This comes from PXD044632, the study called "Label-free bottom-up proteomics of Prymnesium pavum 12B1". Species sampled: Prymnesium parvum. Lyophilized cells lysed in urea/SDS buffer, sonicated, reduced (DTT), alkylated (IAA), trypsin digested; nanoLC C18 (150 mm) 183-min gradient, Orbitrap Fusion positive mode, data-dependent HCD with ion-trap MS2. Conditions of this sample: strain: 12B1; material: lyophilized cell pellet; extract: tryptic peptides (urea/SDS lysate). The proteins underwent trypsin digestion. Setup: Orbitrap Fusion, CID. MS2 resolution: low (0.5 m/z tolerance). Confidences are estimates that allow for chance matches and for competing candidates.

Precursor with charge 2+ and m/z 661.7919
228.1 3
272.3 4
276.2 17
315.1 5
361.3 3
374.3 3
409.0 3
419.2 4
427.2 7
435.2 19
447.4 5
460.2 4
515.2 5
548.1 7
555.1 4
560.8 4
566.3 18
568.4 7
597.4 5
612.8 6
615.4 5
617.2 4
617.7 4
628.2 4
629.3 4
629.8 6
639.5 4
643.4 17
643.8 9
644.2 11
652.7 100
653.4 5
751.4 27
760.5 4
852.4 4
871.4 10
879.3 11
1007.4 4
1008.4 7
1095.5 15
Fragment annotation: y3 = 435.2 | y4 = 566.3 | y6 = 751.4 | y7 = 879.3 | y8 = 1008.4 | y9 = 1095.5 | b2 = 228.1 | b3 = 315.1 | b6 = 629.3 | b4-NH3 = 427.2 | b8-NH3 = 871.4 | precursor-H2O^2+ = 652.7
Sequences that fit:
  QVSEQGQMMER (very high, 99%)
Mass error: -4.7 ppm | Cleavages seen: 7 of 10 | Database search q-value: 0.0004 | Taxon: Prymnesium parvum | Neutral mass: 1321.569 Da